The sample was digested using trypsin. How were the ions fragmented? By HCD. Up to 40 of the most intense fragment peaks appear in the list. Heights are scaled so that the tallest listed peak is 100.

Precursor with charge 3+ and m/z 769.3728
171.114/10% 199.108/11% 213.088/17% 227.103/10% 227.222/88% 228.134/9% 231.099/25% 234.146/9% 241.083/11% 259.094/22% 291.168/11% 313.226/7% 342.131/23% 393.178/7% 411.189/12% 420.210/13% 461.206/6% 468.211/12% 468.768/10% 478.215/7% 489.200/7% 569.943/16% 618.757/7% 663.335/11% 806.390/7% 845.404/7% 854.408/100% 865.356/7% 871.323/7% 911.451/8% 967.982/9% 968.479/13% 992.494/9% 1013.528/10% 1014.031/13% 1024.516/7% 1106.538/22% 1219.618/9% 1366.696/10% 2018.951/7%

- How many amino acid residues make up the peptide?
  It has 21 residues.

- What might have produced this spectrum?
  EELGGLPEDFLNSLEKDESGK
Assignment confidence: 0.99
Could also be: none close

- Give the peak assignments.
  [(854.408, "y15++"), (231.099, "a2+"), (342.131, "PED internal"), (1106.538, "y10+"), (259.094, "b2+"), (968.479, "y18++ iso1"), (420.210, "y4+"), (468.211, "b5-H2O+"), (411.189, "b4-H2O+"), (199.108, "PE-CO internal"), (663.335, "y6+"), (241.083, "b2-H2O+"), (291.168, "y3+"), (171.114, "LG internal"), (227.103, "PE internal"), (1366.696, "y12+"), (967.982, "y18++"), (992.494, "y9+"), (228.134, "LN internal"), (1219.618, "y11+"), (489.200, "PEDF internal"), (845.404, "y15-H2O++"), (1024.516, "y19++")]

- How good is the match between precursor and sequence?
  Calculated m/z 769.3727 implies an error of +0.2 ppm.

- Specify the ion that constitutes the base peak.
  m/z: 854.408 | Ion: y15++ | Description: the last 15 residues (PEDFLNSLEKDESGK), charge 2+

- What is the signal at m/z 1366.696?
  Ion y12+ is the peak at m/z 1366.696: the last 12 residues (FLNSLEKDESGK), charge 1+.